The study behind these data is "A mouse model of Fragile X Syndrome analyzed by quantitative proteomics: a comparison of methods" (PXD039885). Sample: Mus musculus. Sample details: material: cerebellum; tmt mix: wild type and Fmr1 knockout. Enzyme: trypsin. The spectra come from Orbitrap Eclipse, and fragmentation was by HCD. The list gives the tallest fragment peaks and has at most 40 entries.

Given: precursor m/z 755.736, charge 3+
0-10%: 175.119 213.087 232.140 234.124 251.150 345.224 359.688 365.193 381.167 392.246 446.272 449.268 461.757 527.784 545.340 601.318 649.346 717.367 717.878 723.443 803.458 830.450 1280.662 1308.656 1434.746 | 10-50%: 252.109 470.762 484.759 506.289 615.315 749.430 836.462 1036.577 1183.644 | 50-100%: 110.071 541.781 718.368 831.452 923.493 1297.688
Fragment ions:
| m/z | ion |
|---|---|
| 718.37 | b5 |
| 923.49 | y9 |
| 831.45 | b6 |
| 110.07 | H immonium |
| 1297.69 | y12 |
| 541.78 | b8++ |
| 1036.58 | y10 |
| 1183.64 | y11 |
| 484.76 | b7++ |
| 615.32 | b9++ |
| 836.46 | y8 |
| 506.29 | b3 |
| 252.11 | int. HN |
| 749.43 | y7 |
| 251.15 | int. LH |
| 1280.66 | y12-NH3 |
| 1434.75 | y13 |
| 175.12 | y1 |
| 803.46 | a6 |
| 446.27 | y4 |
| 392.25 | b1 |
| 649.35 | y12++ |
| 365.19 | int. LHN |
| 717.88 | y13++ |
| 345.22 | y3 |
| 545.34 | y5 |
| 449.27 | b2 |
| 232.14 | y2 |
| 213.09 | int. PD |
Best candidate: [+304.2071]-SGGPDLHNFISSGFVTLGR, probability 99%
Modifications: a TMTpro tag on the N-terminus
Formula: C95[13C]7H158N26[15N]2O30
Calculated mass: 2264.1874 Da
Share of listed intensity explained: 91%
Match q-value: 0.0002
Protein match: Isoform 2 of Protein shisa-6 (Shisa6, Q3UH99-2)
Residues: 282-300
Organism: Mus musculus
Order not shown by the fragments: P4-D5, G13-F14